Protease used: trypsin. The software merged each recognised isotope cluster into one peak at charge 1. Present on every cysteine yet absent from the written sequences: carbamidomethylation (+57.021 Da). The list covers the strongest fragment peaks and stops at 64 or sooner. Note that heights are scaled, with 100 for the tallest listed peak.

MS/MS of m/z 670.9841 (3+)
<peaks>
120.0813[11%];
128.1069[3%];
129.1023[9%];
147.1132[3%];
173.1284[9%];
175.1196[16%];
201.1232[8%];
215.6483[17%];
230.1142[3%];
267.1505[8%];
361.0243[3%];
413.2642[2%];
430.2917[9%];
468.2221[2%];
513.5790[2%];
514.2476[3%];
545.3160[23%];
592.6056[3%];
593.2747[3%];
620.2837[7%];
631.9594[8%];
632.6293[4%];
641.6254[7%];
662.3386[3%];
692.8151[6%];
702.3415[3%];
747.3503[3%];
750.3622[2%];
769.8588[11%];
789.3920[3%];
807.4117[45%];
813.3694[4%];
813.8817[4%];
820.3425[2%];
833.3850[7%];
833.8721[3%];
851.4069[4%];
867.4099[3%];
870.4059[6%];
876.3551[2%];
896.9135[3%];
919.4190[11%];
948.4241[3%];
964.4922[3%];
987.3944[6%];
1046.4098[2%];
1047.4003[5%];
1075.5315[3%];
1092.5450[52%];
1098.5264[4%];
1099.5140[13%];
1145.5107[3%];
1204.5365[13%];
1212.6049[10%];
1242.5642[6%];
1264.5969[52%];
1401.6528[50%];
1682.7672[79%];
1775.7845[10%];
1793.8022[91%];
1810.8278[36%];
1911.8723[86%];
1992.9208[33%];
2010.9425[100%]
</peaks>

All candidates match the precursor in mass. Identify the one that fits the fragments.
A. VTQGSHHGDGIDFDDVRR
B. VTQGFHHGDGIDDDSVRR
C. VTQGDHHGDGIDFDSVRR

Choice A (VTQGSHHGDGIDFDDVRR). Matched b and y ions stand at 16 for A, 9 for B and 8 for C.

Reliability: very high, 99%
Fragment assignments: {"175.1196": "y1", "430.2917": "y3", "215.6483": "y3 2+", "545.3160": "y4", "807.4117": "y6", "1092.5450": "y9", "1264.5969": "y11", "1401.6528": "y12", "769.8588": "y13 2+", "813.3694": "y14 2+", "1682.7672": "y15", "1810.8278": "y16", "1911.8723": "y17", "201.1232": "b2", "747.3503": "b7", "1204.5365": "b12", "413.2642": "y3-NH3", "692.8151": "y12-NH3 2+", "1793.8022": "y16-NH3", "896.9135": "y16-H2O 2+", "593.2747": "b6-NH3", "173.1284": "a2", "2010.9425": "prec", "230.1142": "TQ internal", "120.0813": "imm. F"}